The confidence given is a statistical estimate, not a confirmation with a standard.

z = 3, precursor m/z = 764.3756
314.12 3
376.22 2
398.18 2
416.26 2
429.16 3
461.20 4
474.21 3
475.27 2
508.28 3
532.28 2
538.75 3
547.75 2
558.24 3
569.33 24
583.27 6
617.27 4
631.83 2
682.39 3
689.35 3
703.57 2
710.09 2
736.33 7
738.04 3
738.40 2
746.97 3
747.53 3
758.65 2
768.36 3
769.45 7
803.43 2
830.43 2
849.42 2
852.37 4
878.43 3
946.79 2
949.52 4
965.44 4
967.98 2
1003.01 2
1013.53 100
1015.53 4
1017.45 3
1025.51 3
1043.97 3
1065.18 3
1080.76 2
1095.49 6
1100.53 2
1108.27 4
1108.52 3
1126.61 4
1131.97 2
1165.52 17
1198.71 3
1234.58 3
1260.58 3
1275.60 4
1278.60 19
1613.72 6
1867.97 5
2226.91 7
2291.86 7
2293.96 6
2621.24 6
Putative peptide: GTEAAGAM(+15.99)FLEAIPM(+15.99)SIPPEVK 0.90
Mods: oxidation on M8 and oxidation on M15 | Chemical formula: C101H163N23O33S2 | Explained intensity: 50% | Backbone bonds with an ion: 6 of 21 | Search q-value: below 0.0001 | Organism: Homo sapiens | Order not fixed by the main ion series: G1-A7, M8-L10, E11-A12, P14-M15, S16-I17, P18-K22
Identified fragments: y5 = 569.33, y7 = 769.45, y9 = 1013.53, y10 = 1126.61, b7 = 558.24, b10 = 965.44, b12 = 1165.52, b13 = 1278.60, y7-H2O(2+) = 376.22, b13-H2O = 1260.58

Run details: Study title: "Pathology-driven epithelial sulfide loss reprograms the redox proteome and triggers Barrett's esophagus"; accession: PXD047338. The sample analysed here came from Homo sapiens. Sample details: material: esophageal biopsy. Peptides were produced with trypsin as the protease. Analysis was carried out on timsTOF Pro 2.